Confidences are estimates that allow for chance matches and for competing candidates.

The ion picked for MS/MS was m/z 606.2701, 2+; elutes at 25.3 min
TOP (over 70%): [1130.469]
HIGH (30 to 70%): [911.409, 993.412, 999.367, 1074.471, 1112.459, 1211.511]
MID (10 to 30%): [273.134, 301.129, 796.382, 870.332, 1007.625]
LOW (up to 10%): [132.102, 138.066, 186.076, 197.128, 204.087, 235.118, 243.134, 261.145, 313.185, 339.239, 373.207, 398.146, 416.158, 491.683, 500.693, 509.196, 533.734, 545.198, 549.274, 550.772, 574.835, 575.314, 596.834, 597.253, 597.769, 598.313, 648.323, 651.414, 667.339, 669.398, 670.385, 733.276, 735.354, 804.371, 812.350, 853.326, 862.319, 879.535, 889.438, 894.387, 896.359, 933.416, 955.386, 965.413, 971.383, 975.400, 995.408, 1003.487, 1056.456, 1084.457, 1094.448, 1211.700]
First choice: HYDETYREV
Confidence: near certain, 99%
Competing matches: none in contention
Elemental formula: C53H74N14O19; Matched intensity: 30%; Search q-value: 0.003; Protein match: Protein unc-93 homolog B1 (UNC93B1, Q9H1C4); Organism: Homo sapiens; Order taken from the database: T5-R7
Explained peaks: 273.134 = a2; 301.129 = b2; 398.146 = b3-H2O; 416.158 = b3; 545.198 = b4; 667.339 = y5; 796.382 = y6; 894.387 = y7-NH3; 911.409 = y7; 965.413 = b7; 1056.456 = y8-H2O; 1074.471 = y8; 1094.448 = b8

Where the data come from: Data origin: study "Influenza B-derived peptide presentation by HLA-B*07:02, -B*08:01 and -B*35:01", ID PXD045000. Source organism: Homo sapiens. Sample conditions: strain: C1R.B*07:02; material: B-lymphoblastoid cells; genotype: transfected with HLA-B*07:02; treatment: uninfected; extract: HLA class I peptides immunopurified with W6/32 antibody; fraction: pool 9. Measurement was carried out with no protease digestion. Spectra from Q Exactive.